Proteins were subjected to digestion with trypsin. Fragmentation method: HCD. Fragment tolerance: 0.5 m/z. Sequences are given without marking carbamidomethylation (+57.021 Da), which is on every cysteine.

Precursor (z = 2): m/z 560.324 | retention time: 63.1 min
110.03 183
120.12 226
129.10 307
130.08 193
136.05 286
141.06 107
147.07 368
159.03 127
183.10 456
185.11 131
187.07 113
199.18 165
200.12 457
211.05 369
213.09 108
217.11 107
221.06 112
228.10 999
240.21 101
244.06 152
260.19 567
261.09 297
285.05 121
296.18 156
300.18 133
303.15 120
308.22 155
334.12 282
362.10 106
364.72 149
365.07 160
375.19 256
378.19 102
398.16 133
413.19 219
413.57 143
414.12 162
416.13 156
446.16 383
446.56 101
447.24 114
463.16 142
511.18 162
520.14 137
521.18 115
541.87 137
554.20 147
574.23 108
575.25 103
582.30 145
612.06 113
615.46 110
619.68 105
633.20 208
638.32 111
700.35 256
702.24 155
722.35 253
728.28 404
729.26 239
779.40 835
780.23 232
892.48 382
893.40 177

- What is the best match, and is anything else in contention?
  LNIGYIADLK
Est. probability: 99%

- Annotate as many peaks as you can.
  129.10 y1-H2O, 136.05 immonium Y, 147.07 y1, 200.12 a2, 211.05 b2-NH3, 228.10 b2, 260.19 y2, 375.19 y3, 398.16 b4, 446.16 y4, 722.35 y6, 779.40 y7, 780.23 y7 M+1, 892.48 y8, 893.40 y8 M+1

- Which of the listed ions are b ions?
  b2 and b4.

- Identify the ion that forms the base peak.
  That peak, m/z 228.10, is b2: the first 2 residues (LN), charge 1+.

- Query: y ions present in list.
  y1, y2, y3, y4, y6, y7 and y8.